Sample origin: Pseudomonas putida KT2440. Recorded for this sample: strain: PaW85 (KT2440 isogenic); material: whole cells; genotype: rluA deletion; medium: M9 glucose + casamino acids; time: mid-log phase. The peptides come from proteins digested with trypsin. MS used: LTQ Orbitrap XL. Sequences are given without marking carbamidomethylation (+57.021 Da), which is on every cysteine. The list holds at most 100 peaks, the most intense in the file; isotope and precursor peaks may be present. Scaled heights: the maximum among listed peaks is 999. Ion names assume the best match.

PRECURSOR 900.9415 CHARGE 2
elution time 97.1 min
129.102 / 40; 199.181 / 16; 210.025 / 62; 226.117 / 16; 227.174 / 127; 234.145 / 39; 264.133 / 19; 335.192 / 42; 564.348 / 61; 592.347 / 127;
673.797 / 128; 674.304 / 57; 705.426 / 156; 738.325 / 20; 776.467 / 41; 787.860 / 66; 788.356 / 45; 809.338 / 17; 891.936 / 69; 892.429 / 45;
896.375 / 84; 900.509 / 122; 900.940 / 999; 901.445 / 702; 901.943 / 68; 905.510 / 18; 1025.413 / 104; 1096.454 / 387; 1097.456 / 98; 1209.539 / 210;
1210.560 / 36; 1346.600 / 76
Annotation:
234.145  y2 +SK
335.192  y3 +T
809.338  y7
896.375  y8 +S
1025.413  y9 +E
1096.454  y10 +A
1209.539  y11 +L
1346.600  y12 +H
673.797  y12(2+)
738.325  y13(2+) +E
787.860  y14(2+) +V
227.174  b2 +LL
592.347  b5 +VEH
705.426  b6 +L
776.467  b7 +A
905.510  b8 +E
129.102  y1-18
199.181  a2
564.348  a5
891.936  parent-18(2+)
900.940  parent(2+)
674.304  y12(2+) iso1
788.356  y14(2+) iso1
901.445  parent(2+) iso1
901.943  parent(2+) iso2
1097.456  y10 iso1
Best candidate: LLVEHLAESGCEQTSK, 99%
Modified residues: only the fixed ones | Molecular formula: C75H125N21O28S | Backbone bonds with an ion: 10 of 15 | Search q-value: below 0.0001 | Source protein: Uncharacterized protein (PP_1959, Q88LH3) | Observed mass: 1799.868 Da | Order not shown by the fragments: G10-Q13, S15-K16